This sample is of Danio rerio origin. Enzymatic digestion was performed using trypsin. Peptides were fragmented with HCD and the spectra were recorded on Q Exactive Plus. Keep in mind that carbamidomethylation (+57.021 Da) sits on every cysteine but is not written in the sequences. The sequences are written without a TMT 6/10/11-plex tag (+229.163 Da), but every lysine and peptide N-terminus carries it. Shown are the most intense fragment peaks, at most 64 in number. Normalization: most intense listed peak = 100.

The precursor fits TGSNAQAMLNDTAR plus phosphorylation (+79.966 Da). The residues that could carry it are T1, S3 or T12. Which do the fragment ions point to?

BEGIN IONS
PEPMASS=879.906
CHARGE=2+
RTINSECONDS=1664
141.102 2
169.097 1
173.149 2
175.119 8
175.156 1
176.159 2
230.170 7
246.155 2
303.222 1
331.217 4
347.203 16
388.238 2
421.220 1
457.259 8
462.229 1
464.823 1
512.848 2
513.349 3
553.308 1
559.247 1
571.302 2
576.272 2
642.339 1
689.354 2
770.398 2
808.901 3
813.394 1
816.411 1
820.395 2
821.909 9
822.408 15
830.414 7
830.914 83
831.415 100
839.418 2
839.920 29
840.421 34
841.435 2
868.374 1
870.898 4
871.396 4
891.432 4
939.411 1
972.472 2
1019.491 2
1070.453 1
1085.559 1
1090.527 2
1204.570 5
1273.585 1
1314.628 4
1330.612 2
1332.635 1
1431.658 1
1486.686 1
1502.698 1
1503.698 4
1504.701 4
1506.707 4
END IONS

Agreement with b1 at 331.217 and b2 at 388.238 is found for S3 but not for T1. Checked against y3 at 347.203, y8 at 891.432 and y11 at 1204.570: S3 fits, no fit for T12. The modification sits at S3, so the peptide is TGS(ph)NAQAMLNDTAR.

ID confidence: 99%
Ions assigned: 831.415 precursor-H3PO4(2+) isotope | 830.914 precursor-H3PO4(2+) | 347.203 y3 | 175.119 y1 | 457.259 b3-H3PO4 | 230.170 whole tag | 1204.570 y11 | 871.396 precursor-NH3(2+) | 331.217 b1 | 891.432 y8 | 1314.628 b11-H3PO4 | 870.898 precursor-H2O(2+) | 388.238 b2 | 770.398 b6-H3PO4 | 1330.612 y13-H3PO4 | 571.302 b4-H3PO4 | 841.435 b7-H3PO4 | 820.395 y7 | 972.472 b8-H3PO4 | 1019.491 y9 | 1090.527 y10 | 246.155 y2 | 576.272 y5 | 689.354 y6 | 303.222 a1 | 939.411 b7 | 462.229 y4 | 868.374 b6 | 559.247 y5-NH3 | 642.339 b5-H3PO4 | 1273.585 y12-H3PO4 | 1085.559 b9-H3PO4 | 1070.453 b8